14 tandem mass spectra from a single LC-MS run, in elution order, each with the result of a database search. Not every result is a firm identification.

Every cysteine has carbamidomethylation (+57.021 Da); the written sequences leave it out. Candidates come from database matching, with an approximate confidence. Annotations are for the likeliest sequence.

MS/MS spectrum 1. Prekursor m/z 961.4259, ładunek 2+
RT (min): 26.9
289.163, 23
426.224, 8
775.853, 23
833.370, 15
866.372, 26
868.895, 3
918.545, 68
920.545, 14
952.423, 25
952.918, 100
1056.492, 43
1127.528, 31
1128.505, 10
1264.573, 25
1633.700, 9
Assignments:
m/z 952.918: precursor-17^2+
m/z 1056.492: y11
m/z 1127.528: y12
m/z 866.372: b9
m/z 952.423: precursor-18^2+
m/z 1264.573: y13
m/z 289.163: y3
m/z 775.853: y16^2+
m/z 833.370: y17^2+
m/z 1633.700: b17
m/z 426.224: y4
m/z 868.895: y18^2+
First choice: NAADASQHASGASEQAHGGR
Estimated confidence: very likely, 90%
PTMs: none
Formula: C74H116N30O31
Protein match: Methyl-accepting chemotaxis protein McpA (mcpA, Q88KP1)
Organism: Pseudomonas putida

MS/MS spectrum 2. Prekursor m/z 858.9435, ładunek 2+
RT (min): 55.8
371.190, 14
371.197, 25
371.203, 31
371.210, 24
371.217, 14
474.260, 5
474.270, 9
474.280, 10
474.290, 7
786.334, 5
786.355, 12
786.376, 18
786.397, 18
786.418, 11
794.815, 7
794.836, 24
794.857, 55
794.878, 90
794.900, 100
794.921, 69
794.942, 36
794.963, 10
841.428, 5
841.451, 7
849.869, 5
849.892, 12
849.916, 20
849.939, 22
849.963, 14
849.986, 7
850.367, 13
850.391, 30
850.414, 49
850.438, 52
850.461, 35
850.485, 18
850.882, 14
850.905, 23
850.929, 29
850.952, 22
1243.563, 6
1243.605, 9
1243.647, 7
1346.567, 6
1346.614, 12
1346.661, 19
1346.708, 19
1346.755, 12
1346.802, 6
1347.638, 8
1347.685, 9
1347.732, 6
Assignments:
m/z 850.438: precursor-17^2+
m/z 371.203: b3
m/z 849.939: precursor-18^2+
m/z 1346.661: y12
m/z 474.280: y4
m/z 1243.605: b11
First choice: RVDSFLTHSAEGNRK
Estimated confidence: toss-up, 60%

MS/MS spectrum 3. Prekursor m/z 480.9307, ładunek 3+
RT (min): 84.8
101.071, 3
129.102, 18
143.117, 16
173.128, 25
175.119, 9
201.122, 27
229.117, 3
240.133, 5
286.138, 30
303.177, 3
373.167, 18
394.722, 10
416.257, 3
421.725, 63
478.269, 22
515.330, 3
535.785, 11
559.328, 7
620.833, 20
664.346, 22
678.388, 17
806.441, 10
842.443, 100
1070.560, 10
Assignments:
m/z 842.443: y7
m/z 421.725: y7^2+
m/z 286.138: int GID
m/z 201.122: b2
m/z 173.128: a2
m/z 478.269: y8^2+
m/z 664.346: y12^2+
m/z 620.833: y11^2+
m/z 373.167: int SGID
m/z 678.388: b7-18
m/z 535.785: y9^2+
m/z 1070.560: y9
m/z 175.119: y1
m/z 559.328: y4
m/z 240.133: b3-18
m/z 303.177: y2
m/z 101.071: imm Q
m/z 229.117: int ID
First choice: LSGIDLPADKQQR
Estimated confidence: very likely, 90%
Runners-up: LSGIDLPADQQKR (long shot, 5%)
The fragments do not clearly separate these candidates.
PTMs: none
Formula: C61H105N19O21
Protein match: oligopeptidase A (prlC, Q88RN3)
Organism: Pseudomonas putida

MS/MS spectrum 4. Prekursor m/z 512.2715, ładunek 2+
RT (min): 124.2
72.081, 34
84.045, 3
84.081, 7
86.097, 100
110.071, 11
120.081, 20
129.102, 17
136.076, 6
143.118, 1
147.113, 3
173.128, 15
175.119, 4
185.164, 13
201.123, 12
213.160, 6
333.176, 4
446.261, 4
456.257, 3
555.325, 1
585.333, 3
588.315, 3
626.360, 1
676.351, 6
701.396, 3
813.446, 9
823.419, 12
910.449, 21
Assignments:
m/z 86.097: imm L/I
m/z 910.449: y8
m/z 120.081: imm F
m/z 129.102: y1-18
m/z 173.128: a2
m/z 823.419: y7
m/z 201.123: b2
m/z 84.081: imm K-17
m/z 676.351: y6
m/z 333.176: y3
m/z 446.261: y4
m/z 84.045: imm E-18
m/z 147.113: y1
First choice: ISFTELGEK
Estimated confidence: near certain, 99%
PTMs: none
Formula: C46H74N10O16
Protein match: Leucine-responsive regulatory protein (lrp, Q88CB0)
Organism: Pseudomonas putida
Apparently also in the isolation window: LRGEVAVMDIHDETGKVIVEQGR, charge 5, m/z 511.07; its peaks: y1 175.119, b4 456.257, b5 555.325, b6 626.360, y6 701.396

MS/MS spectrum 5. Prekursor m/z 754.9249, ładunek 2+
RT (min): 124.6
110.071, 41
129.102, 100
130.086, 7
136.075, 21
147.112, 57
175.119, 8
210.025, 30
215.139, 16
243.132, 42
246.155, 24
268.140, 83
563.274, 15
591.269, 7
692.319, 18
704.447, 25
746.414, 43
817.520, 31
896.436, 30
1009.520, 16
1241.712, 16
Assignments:
m/z 129.102: y1-18
m/z 268.140: b2
m/z 147.112: y1
m/z 746.414: precursor-17^2+
m/z 817.520: b7
m/z 704.447: b6
m/z 692.319: y6
m/z 215.139: int IT
m/z 1241.712: y11
m/z 130.086: y1-17
m/z 591.269: y5
First choice: [Gln->pyro-Glu]-QRPIIIITSNNEK
Estimated confidence: very likely, 90%
PTMs: cyclisation to pyroglutamate on the N-terminus
Formula: C66H113N19O21
Protein match: ATPase, AAA family (PP_4573, Q88E93)
Organism: Pseudomonas putida

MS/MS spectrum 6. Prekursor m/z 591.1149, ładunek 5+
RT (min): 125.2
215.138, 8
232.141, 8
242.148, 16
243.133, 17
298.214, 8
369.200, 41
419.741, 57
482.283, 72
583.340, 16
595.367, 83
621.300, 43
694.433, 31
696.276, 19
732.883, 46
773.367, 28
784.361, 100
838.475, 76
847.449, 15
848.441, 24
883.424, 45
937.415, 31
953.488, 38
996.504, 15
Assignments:
m/z 595.367: y5
m/z 482.283: y4
m/z 732.883: y14^2+
m/z 369.200: y3
m/z 694.433: y6
m/z 937.415: b8
m/z 696.276: int PHTDMN
m/z 242.148: b2
m/z 232.141: y2
First choice: LQPHTDMNPVLLKPNSDTGAQVIIHGR
Estimated confidence: very likely, 90%
PTMs: none
Formula: C128H211N39O39S
Protein match: Cobyric acid synthase (cobQ, Q88M97)
Organism: Pseudomonas putida

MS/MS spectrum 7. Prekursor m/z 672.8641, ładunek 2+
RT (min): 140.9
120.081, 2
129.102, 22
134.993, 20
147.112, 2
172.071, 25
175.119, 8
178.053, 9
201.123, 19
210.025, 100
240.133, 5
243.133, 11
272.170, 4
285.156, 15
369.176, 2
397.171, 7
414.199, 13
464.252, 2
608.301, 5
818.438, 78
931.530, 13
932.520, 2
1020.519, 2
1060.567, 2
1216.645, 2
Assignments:
m/z 818.438: y8
m/z 172.071: b2
m/z 129.102: y1-18
m/z 285.156: b3
m/z 931.530: y9
m/z 414.199: b4
m/z 243.133: int LE
m/z 397.171: b4-17
m/z 608.301: y6
m/z 147.112: y1
m/z 1060.567: y10
m/z 464.252: y4
First choice: GNLEIPLGSGPYK
Estimated confidence: near certain, 99%
PTMs: none
Formula: C61H97N15O19
Protein match: Microcin C transporter-periplasmic binding protein (yejA, Q88FF0)
Organism: Pseudomonas putida

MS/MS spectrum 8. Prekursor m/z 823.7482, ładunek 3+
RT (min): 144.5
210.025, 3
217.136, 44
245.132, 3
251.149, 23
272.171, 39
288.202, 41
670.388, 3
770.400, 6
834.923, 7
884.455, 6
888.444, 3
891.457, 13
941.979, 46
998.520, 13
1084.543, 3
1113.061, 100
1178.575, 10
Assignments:
m/z 1113.061: y21^2+
m/z 941.979: y17^2+
m/z 217.136: a2
m/z 288.202: y2
m/z 891.457: y16^2+
m/z 998.520: y18^2+
m/z 1178.575: y22^2+
m/z 834.923: y15^2+
m/z 770.400: y14^2+
m/z 670.388: y6
m/z 1084.543: y20^2+
m/z 245.132: b2
First choice: LMGGDITLENQREVGGEPVADLR
Estimated confidence: very likely, 90%
PTMs: none
Formula: C103H173N31O37S
Protein match: 3-phosphoshikimate 1-carboxyvinyltransferase (aroA, Q88M05)
Organism: Pseudomonas putida

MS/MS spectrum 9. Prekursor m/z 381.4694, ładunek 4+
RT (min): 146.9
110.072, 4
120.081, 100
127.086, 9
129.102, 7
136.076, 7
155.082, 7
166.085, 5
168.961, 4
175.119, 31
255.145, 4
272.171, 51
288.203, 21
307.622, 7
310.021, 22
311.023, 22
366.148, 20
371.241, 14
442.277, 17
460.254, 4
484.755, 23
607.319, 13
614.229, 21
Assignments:
m/z 120.081: imm F
m/z 272.171: y2
m/z 175.119: y1
m/z 484.755: b8^2+
m/z 442.277: y4
m/z 371.241: y3
m/z 110.072: imm H
m/z 255.145: y2-17
First choice: HKPIFMVDIAVPR
Estimated confidence: very likely, 90%
PTMs: none
Formula: C71H115N19O16S
Protein match: Glutamyl-tRNA reductase (hemA, Q88PW6)
Organism: Pseudomonas putida

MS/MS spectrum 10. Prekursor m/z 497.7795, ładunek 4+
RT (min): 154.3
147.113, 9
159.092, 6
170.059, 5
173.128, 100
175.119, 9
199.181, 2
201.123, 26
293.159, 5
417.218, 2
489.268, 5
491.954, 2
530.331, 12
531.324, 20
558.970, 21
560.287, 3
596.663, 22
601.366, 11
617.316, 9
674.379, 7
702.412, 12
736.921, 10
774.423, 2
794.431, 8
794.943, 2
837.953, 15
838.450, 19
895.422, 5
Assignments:
m/z 173.128: a2
m/z 201.123: b2
m/z 596.663: y15^3+
m/z 558.970: y14^3+
m/z 838.450: y14^2+ iso1
m/z 837.953: y14^2+
m/z 736.921: y12^2+
m/z 147.113: y1
m/z 794.431: y13^2+
m/z 560.287: y4
First choice: SLLSDGKRFPLTLHFEK
Estimated confidence: very likely, 90%
PTMs: none
Formula: C92H146N24O25
Protein match: Copper chaperone PCu(A)C (PP_4836, Q88DI9)
Organism: Pseudomonas putida

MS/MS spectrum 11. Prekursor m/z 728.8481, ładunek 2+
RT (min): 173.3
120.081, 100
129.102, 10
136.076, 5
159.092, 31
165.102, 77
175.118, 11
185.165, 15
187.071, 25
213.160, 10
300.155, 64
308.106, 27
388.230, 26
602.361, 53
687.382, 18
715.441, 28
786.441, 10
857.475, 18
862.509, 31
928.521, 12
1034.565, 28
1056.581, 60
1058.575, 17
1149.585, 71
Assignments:
m/z 120.081: imm F
m/z 1149.585: y11
m/z 602.361: y6
m/z 862.509: y8
m/z 715.441: y7
m/z 1034.565: y10
m/z 308.106: b2
m/z 388.230: y4
m/z 175.118: y1
First choice: FCDGDFITLGGVR
Estimated confidence: near certain, 99%
PTMs: only the fixed ones
Formula: C64H97N17O20S
Protein match: 2-C-methyl-D-erythritol 2,4-cyclodiphosphate synthase (ispF, Q88MF3)
Organism: Pseudomonas putida
Apparently also in the isolation window: DALVGAAAVVEAVNR, charge 2, m/z 727.90; its peaks: b2 187.071, b3 300.155, y6 687.382, y7 786.441, y9 928.521, y11 1056.581

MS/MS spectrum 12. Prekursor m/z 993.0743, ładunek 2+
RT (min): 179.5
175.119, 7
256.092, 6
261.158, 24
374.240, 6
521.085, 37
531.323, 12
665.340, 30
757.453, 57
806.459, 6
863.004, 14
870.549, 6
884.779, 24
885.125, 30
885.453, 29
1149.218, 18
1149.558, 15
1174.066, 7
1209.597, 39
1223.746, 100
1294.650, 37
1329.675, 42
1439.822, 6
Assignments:
m/z 1223.746: y11
m/z 757.453: y7
m/z 261.158: b2
m/z 863.004: y16^2+
m/z 175.119: y1
m/z 806.459: y15^2+
m/z 870.549: y8
m/z 1439.822: y13
m/z 374.240: b3
First choice: FILATTDPQKLPATILSR
Estimated confidence: very likely, 90%
PTMs: none
Formula: C91H153N23O26
Protein match: DNA polymerase III subunit gamma/tau (dnaX, Q88F30)
Organism: Pseudomonas putida

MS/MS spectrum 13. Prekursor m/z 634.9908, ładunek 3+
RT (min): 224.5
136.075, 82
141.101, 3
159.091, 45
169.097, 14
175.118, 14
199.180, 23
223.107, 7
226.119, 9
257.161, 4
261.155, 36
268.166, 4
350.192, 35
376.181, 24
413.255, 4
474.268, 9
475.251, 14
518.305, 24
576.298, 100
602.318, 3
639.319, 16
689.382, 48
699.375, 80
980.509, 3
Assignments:
m/z 576.298: y6
m/z 689.382: y7
m/z 159.091: imm W
m/z 261.155: y3
m/z 376.181: y4
m/z 199.180: a2
m/z 475.251: y5
m/z 413.255: b3
First choice: LLWWTGDDNLITVDGGK
Estimated confidence: very likely, 90%
PTMs: none
Formula: C87H131N21O27
Protein match: Inactive transglutaminase fused to 7 transmembrane helices (PP_2331, Q88KF9)
Organism: Pseudomonas putida

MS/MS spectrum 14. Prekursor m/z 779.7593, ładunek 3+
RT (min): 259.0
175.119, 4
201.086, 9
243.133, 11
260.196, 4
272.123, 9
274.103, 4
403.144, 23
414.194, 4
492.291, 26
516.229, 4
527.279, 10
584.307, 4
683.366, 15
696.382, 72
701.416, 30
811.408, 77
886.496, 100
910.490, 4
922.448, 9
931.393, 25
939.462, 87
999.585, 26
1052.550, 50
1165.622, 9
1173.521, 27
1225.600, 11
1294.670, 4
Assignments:
m/z 886.496: y9
m/z 701.416: y7
m/z 999.585: y10
m/z 683.366: b8
m/z 1225.600: b13
m/z 527.279: b6
m/z 272.123: int AAE
m/z 260.196: y2
m/z 414.194: b5
m/z 910.490: b10
m/z 584.307: b7
First choice: AAAEALGVQVAEDLLGQGAEAILK
Estimated confidence: very likely, 90%
PTMs: none
Formula: C102H173N27O35
Protein match: Porphobilinogen deaminase (hemC, Q88RE5)
Organism: Pseudomonas putida

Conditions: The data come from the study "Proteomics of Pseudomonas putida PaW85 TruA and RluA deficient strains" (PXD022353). This one is from Pseudomonas putida KT2440. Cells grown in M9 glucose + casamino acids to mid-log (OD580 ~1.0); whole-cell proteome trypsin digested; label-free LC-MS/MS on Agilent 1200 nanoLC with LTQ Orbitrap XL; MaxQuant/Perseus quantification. Sample details: strain: PaW85 (KT2440 isogenic); material: whole cells; genotype: wild type; medium: M9 glucose + casamino acids; time: mid-log phase. Protease: trypsin. The data come from LTQ Orbitrap XL.